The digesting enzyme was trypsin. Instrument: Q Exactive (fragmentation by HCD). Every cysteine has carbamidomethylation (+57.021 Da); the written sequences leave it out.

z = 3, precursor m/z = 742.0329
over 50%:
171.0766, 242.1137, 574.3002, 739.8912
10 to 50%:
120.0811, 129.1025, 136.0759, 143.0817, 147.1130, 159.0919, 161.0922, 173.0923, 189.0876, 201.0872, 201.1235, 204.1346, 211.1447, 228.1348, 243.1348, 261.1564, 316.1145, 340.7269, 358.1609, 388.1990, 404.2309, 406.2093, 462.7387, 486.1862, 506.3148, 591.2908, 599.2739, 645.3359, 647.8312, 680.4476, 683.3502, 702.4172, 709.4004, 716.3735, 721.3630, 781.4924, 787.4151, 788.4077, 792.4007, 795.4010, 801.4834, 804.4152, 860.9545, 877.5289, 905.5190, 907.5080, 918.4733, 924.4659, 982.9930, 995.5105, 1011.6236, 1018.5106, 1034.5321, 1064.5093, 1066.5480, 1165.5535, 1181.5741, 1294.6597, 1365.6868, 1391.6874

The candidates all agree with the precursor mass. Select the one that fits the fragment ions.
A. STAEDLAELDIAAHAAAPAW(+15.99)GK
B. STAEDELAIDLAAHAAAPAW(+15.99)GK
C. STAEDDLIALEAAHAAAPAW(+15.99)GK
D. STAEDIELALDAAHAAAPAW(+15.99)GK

The answer is D.

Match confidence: 90%
Peak identities: 147.1130: y1 +K, 204.1346: y2 +G, 406.2093: y3 +W(+15.99), 574.3002: y5 +PA, 645.3359: y6 +A, 716.3735: y7 +A, 787.4151: y8 +A, 924.4659: y9 +H, 462.7387: y9^2+, 995.5105: y10 +A, 1066.5480: y11 +A, 1181.5741: y12 +D, 591.2908: y12^2+, 1294.6597: y13 +L, 647.8312: y13^2+, 1365.6868: y14 +A, 683.3502: y14^2+, 739.8912: y15^2+ +L, 804.4152: y16^2+ +E, 860.9545: y17^2+ +I, 918.4733: y18^2+ +D, 982.9930: y19^2+ +E, 1018.5106: y20^2+ +A, 189.0876: b2 +ST, 129.1025: y1-H2O, 388.1990: y3-H2O, 795.4010: y16-H2O^2+, 171.0766: b2-H2O, 242.1137: b3-H2O, 486.1862: b5-H2O, 599.2739: b6-H2O, 161.0922: a2, 143.0817: internal-AA, 173.0923: internal-TA, 201.0872: internal-AE, 243.1348: internal-IE, 316.1145: internal-AED, 358.1609: internal-EDI, 159.0919: immonium W